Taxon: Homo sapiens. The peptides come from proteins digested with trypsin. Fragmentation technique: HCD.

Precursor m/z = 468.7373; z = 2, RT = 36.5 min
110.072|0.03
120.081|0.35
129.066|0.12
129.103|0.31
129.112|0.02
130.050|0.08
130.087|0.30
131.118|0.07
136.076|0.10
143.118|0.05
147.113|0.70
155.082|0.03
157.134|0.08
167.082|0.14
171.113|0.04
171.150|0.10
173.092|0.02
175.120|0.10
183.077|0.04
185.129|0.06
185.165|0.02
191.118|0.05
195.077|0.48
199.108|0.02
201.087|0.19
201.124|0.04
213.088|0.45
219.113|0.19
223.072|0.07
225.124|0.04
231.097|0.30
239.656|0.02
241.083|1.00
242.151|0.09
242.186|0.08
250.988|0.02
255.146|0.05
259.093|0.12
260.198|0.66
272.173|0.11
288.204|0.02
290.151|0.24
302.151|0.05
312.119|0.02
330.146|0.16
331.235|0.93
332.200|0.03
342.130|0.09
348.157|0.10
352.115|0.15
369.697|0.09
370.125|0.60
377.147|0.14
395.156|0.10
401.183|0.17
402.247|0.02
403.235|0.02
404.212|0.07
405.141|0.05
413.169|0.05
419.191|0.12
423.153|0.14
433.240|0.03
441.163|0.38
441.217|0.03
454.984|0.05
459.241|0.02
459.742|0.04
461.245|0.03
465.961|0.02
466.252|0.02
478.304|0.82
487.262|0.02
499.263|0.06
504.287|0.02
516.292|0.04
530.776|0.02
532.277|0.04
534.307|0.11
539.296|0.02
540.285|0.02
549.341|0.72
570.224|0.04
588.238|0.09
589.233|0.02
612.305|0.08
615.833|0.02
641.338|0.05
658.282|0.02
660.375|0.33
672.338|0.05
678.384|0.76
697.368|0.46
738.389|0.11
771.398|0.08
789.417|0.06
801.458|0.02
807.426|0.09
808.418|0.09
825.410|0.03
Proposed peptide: Q[+0.9840]EEAFALK
Probability: 99%
Modified residues: deamidation on Q1 | Molecular formula: C42H65N9O15 | Calculated mass: 935.4600 Da | Protein: Putative ATP-dependent RNA helicase DHX57 (DHX57, Q6P158) | Taxon: Homo sapiens | Residues the ladder does not order: none
Annotation:
b2-H2O 241.083
y3 331.235
y4 478.304
y6 678.384
y5 549.341
y1 147.113
y2 260.198
b3-H2O 370.125
b4-H2O 441.163
F immonium 120.081
y6-H2O 660.375
y1-H2O 129.103
y1-NH3 130.087
a2 231.097
internal AFA 290.151
internal AF 219.113
internal EA 201.087
internal EAF-H2O 330.146
b2 259.093
internal EAFA 419.191
internal EAF 348.157
y7 807.426
internal AL-CO 157.134
y2-H2O 242.186
internal AL 185.129
y7-H2O 789.417
internal AF-CO 191.118
internal EA-H2O 183.077
internal FAL 332.200
internal EA-CO 173.092
internal AFAL 403.235
y4^2 239.656